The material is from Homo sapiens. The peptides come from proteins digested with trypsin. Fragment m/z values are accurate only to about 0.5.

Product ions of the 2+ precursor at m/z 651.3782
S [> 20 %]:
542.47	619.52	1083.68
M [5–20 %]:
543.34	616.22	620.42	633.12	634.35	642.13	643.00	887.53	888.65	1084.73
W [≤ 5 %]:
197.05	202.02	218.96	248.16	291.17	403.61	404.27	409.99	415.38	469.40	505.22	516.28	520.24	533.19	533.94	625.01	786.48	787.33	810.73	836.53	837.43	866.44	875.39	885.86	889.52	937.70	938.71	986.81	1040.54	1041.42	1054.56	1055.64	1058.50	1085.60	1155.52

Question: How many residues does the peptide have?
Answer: Residues: 12.

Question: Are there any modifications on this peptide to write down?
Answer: Yes (oxidation on M2).

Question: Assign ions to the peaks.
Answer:
y2+ +TK 248.16
y7+ 786.48
y8+ +T 887.53
y10+ +PV 1083.68
y10++ 542.47
b4+ 415.38
b5+ +T 516.28
b10+ 1054.56
p-H2O++ 642.13
y7+ 13C 787.33
y8+ 13C 888.65
b10+ 13C 1055.64
y10+ 13C 1084.73

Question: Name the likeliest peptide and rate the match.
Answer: AM(+15.99)PVTKPITVTK
Certainty: very high, 99%

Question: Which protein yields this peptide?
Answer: Zinc finger protein 512B (ZNF512B, Q96KM6), residues 251 to 262.

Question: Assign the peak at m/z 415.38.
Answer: m/z 415.38 corresponds to b4+, i.e. the first 4 residues (AMPV), charge 1+.

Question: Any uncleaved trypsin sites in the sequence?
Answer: Missed cleavages: none.